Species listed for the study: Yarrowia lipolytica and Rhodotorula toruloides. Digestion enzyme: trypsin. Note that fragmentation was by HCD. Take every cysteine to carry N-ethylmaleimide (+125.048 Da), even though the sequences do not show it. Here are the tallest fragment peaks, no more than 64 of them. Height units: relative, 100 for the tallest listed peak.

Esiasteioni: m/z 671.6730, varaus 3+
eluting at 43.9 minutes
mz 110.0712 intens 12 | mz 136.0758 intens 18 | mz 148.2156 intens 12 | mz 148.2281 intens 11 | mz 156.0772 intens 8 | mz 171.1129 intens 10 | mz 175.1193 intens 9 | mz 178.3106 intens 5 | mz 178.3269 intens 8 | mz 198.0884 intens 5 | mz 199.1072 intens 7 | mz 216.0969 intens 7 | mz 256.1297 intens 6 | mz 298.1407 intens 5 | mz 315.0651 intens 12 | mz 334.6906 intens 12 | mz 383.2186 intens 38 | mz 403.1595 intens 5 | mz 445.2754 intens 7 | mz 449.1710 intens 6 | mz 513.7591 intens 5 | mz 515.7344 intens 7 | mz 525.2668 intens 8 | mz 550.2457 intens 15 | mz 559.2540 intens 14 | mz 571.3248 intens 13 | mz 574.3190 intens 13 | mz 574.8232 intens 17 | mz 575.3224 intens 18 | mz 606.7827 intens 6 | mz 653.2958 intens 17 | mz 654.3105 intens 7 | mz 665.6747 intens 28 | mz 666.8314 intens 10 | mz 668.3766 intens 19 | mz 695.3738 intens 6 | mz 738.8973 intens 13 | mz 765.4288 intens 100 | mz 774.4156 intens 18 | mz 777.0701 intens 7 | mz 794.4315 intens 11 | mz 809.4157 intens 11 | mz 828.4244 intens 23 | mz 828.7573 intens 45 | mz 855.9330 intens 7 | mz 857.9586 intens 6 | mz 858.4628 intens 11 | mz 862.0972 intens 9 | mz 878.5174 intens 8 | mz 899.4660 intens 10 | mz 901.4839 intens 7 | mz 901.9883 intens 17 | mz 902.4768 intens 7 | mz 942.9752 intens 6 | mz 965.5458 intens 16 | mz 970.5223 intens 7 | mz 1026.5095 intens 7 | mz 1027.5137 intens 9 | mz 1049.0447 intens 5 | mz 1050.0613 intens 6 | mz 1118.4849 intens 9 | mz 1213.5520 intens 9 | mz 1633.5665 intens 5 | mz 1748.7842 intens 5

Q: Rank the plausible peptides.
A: QSSYASLSSHSLPPPTTPR (0.99)

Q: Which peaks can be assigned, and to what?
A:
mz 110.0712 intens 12 immonium H | mz 136.0758 intens 18 immonium Y | mz 148.2156 intens 12 ? | mz 148.2281 intens 11 ? | mz 156.0772 intens 8 ? | mz 171.1129 intens 10 internal PT-CO | mz 175.1193 intens 9 y1 | mz 178.3106 intens 5 ? | mz 178.3269 intens 8 ? | mz 198.0884 intens 5 b2-H2O | mz 199.1072 intens 7 internal PT | mz 216.0969 intens 7 b2 | mz 256.1297 intens 6 ? | mz 298.1407 intens 5 ? | mz 315.0651 intens 12 ? | mz 334.6906 intens 12 y6++ | mz 383.2186 intens 38 y7++ | mz 403.1595 intens 5 ? | mz 445.2754 intens 7 ? | mz 449.1710 intens 6 b4-NH3 | mz 513.7591 intens 5 ? | mz 515.7344 intens 7 b10-H2O++ | mz 525.2668 intens 8 ? | mz 550.2457 intens 15 ? | mz 559.2540 intens 14 b11-H2O++ | mz 571.3248 intens 13 y5 | mz 574.3190 intens 13 ? | mz 574.8232 intens 17 ? | mz 575.3224 intens 18 ? | mz 606.7827 intens 6 ? | mz 653.2958 intens 17 ? | mz 654.3105 intens 7 ? | mz 665.6747 intens 28 prec-H2O+++ | mz 666.8314 intens 10 ? | mz 668.3766 intens 19 y6 | mz 695.3738 intens 6 y13++ | mz 738.8973 intens 13 y14++ | mz 765.4288 intens 100 y7 | mz 774.4156 intens 18 y15++ | mz 777.0701 intens 7 ? | mz 794.4315 intens 11 ? | mz 809.4157 intens 11 ? | mz 828.4244 intens 23 ? | mz 828.7573 intens 45 ? | mz 855.9330 intens 7 ? | mz 857.9586 intens 6 ? | mz 858.4628 intens 11 ? | mz 862.0972 intens 9 ? | mz 878.5174 intens 8 y8 | mz 899.4660 intens 10 y17++ | mz 901.4839 intens 7 ? | mz 901.9883 intens 17 ? | mz 902.4768 intens 7 ? | mz 942.9752 intens 6 y18++ | mz 965.5458 intens 16 y9 | mz 970.5223 intens 7 ? | mz 1026.5095 intens 7 ? | mz 1027.5137 intens 9 ? | mz 1049.0447 intens 5 ? | mz 1050.0613 intens 6 ? | mz 1118.4849 intens 9 b11-NH3 | mz 1213.5520 intens 9 ? | mz 1633.5665 intens 5 ? | mz 1748.7842 intens 5 ?

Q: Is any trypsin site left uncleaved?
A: None.